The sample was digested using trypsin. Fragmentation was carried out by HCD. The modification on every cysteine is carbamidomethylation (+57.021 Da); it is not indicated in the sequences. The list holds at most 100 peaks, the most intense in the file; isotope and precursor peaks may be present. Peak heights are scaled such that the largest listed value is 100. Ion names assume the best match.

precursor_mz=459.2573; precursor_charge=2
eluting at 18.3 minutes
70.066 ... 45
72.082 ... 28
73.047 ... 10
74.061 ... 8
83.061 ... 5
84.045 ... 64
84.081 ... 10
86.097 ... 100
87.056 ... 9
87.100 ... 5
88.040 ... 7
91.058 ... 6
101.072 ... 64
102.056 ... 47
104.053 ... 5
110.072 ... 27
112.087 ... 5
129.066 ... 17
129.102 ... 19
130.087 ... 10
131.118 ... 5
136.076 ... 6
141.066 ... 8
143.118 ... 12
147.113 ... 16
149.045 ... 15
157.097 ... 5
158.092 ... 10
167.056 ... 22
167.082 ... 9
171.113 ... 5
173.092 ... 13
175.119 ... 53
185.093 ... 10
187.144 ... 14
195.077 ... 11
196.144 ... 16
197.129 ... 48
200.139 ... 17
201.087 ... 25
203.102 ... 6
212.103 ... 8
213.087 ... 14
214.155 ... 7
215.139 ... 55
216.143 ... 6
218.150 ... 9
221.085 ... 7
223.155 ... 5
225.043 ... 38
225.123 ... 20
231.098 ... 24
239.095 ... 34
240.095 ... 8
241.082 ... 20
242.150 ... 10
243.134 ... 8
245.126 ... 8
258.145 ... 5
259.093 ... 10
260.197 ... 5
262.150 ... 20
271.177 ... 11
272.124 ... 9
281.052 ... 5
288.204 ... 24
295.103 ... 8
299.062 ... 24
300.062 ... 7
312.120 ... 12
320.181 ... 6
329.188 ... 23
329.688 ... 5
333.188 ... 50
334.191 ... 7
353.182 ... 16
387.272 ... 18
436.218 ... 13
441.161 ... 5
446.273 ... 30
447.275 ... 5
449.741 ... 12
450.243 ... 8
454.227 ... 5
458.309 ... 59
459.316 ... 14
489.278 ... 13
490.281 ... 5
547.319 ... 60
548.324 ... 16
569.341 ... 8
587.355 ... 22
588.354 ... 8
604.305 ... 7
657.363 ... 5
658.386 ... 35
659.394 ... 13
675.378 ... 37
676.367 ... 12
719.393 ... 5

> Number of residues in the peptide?
It has 8 residues.

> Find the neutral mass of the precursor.
The calculation (m/z − 1.00728) × 2 returns 916.500 Da.

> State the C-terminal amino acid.
Arginine (R).

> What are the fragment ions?
175.119 y1, 262.150 y2, 333.188 y3, 446.273 y4, 547.319 y5, 675.378 y6, 243.134 b2, 158.092 y1-NH3, 245.126 y2-NH3, 657.363 y6-H2O, 329.188 y6-H2O++, 225.123 b2-H2O, 353.182 b3-H2O, 454.227 b4-H2O, 102.056 a1, 215.139 a2, 74.061 immonium T, 84.045 immonium E-H2O, 86.097 immonium L/I, 101.072 immonium Q, 112.087 immonium R-NH3, 87.100 immonium L/I M+1, 216.143 a2 M+1, 329.688 y6-H2O++ M+1, 334.191 y3 M+1, 447.275 y4 M+1, 548.324 y5 M+1

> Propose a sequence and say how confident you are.
ELQTLASR, very high

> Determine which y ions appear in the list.
y1, y2, y3, y4, y5 and y6.

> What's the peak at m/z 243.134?
The ion observed at m/z 243.134 is b2. It represents the first 2 residues (EL), charge 1+.

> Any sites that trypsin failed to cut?
There are none.